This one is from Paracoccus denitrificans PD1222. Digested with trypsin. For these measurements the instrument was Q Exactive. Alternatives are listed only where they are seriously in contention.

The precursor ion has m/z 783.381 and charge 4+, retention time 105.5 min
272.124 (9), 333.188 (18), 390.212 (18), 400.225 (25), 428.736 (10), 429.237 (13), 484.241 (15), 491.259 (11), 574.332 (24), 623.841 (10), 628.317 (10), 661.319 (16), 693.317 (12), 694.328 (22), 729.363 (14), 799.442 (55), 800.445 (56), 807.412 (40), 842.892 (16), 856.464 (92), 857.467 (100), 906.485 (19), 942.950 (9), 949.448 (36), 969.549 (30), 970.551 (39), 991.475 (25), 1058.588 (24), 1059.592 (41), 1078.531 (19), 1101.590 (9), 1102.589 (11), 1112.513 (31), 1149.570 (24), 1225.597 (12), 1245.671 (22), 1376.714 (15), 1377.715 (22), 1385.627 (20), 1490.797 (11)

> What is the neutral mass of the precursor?
Multiplying (m/z − 1.00728) by 4 gives a neutral mass of 3129.495 Da.

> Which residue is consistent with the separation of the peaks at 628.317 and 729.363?
The residue mass of threonine (T) is 101.048, which matches the gap of 101.046.

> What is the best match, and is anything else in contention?
LAAHDWLVGDAPSLADIC[Carbamidomethyl]LYGYTHTAGSR
Chance of being right: 99%

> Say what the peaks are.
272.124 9 int. VGD
333.188 18 unknown
390.212 18 y(4)
400.225 25 unknown
428.736 10 unknown
429.237 13 unknown
484.241 15 int. PSLAD
491.259 11 y(5)
574.332 24 unknown
623.841 10 unknown
628.317 10 y(6)
661.319 16 y(18)^3
693.317 12 y(12)^2
694.328 22 b(6)
729.363 14 y(7)
799.442 55 unknown
800.445 56 unknown
807.412 40 b(7)
842.892 16 y(15)^2
856.464 92 unknown
857.467 100 unknown
906.485 19 b(8)
942.950 9 y(17)^2
949.448 36 y(9)
969.549 30 unknown
970.551 39 unknown
991.475 25 y(18)^2
1058.588 24 unknown
1059.592 41 unknown
1078.531 19 b(10)
1101.590 9 unknown
1102.589 11 unknown
1112.513 31 y(10)
1149.570 24 b(11)
1225.597 12 y(11)
1245.671 22 unknown
1376.714 15 unknown
1377.715 22 unknown
1385.627 20 y(12)
1490.797 11 unknown
Likely co-fragmented peptide: KPGLVVTAYEWMIGPQGAIGTR (3+, m/z 782.09): y(3) 333.19, y(6) 574.33, y(8) 799.44, y(9) 856.46, y(10) 969.55, b(10) 1058.59